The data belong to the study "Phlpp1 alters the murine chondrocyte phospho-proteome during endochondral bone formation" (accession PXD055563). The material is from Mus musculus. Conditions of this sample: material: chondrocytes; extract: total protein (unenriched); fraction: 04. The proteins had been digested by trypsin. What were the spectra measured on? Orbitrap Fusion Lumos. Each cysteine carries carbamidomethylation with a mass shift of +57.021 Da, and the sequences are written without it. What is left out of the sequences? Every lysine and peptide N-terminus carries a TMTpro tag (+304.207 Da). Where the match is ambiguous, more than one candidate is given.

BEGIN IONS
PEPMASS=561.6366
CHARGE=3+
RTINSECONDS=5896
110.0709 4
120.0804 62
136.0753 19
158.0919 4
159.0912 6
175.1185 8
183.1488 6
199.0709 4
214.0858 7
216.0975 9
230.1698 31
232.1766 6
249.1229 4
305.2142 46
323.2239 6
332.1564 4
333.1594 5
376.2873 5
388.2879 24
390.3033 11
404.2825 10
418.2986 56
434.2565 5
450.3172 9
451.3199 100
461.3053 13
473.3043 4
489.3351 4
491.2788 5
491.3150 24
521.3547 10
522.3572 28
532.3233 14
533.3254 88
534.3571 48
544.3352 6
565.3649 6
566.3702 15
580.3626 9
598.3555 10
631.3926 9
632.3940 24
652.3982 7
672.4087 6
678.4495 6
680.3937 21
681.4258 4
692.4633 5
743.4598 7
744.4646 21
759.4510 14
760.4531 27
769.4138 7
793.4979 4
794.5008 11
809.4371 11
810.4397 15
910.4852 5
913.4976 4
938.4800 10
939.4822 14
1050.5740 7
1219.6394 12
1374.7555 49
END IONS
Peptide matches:
#1 LDFEEFM(+15.99)K | near certain, 99%
Mods: oxidation on M7; Theoretical neutral mass: 1681.8882 Da; Intensity explained: 46%; Bond coverage: 7 of 7; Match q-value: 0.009; Protein match: Mitochondrial adenyl nucleotide antiporter SLC25A24 (Slc25a24, Q8BMD8)
Matched peaks: 451.3199 [y1], 533.3254 [b2], 120.0804 [immonium F], 418.2986 [b1], 534.3571 [y2-CH4SO], 305.2142 [whole tag], 680.3937 [b3], 809.4371 [b4], 390.3033 [a1], 598.3555 [y2], 938.4800 [b5], 652.3982 [a3], 910.4852 [a5], 681.4258 [y3-CH4SO]